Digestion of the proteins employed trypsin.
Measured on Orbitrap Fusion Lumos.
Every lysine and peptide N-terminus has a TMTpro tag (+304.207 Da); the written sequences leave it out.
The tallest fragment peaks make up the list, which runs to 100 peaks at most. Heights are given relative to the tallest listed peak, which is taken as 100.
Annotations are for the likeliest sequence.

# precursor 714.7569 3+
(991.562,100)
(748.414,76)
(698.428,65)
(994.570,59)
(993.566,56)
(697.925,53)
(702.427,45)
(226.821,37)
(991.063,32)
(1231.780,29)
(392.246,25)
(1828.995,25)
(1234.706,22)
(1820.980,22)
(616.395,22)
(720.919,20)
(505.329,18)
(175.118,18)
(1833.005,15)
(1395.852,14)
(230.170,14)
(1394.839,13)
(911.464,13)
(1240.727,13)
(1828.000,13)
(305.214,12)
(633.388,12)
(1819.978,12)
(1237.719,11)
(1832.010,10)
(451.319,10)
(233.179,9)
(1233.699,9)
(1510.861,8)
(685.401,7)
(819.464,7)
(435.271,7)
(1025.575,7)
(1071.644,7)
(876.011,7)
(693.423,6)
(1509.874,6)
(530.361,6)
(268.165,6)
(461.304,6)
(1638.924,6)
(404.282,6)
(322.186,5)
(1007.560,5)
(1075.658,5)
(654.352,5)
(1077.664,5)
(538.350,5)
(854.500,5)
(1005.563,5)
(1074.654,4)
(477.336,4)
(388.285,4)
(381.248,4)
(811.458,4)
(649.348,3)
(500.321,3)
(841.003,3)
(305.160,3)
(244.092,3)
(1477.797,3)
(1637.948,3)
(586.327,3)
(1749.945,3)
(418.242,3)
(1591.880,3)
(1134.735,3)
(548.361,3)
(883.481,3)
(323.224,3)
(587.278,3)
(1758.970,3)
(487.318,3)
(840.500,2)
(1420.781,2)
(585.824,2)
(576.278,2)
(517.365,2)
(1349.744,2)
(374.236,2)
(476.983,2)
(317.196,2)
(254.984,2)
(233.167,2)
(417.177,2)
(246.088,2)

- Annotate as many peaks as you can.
  175.12 [y1], 268.17 [internal PGI], 305.16 [y2-NH3], 305.21 [intact tag], 322.19 [y2], 381.25 [internal PGIL], 392.25 [b1], 418.24 [y3-NH3], 435.27 [y3], 477.34 [a2], 487.32 [b2-H2O], 505.33 [b2], 616.40 [y8²⁺], 633.39 [b3], 685.40 [y6-NH3], 693.42 [internal YPK], 697.93 [y9²⁺], 698.43 [y9²⁺ 13C], 702.43 [y6], 720.92 [b7²⁺], 748.41 [b4], 819.46 [y11²⁺], 854.50 [b10²⁺], 876.01 [y12²⁺], 1134.74 [y7], 1231.78 [y8], 1394.84 [y9], 1395.85 [y9 13C], 1509.87 [y10]

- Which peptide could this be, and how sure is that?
  1. SIQDYPKPGILFR | almost certain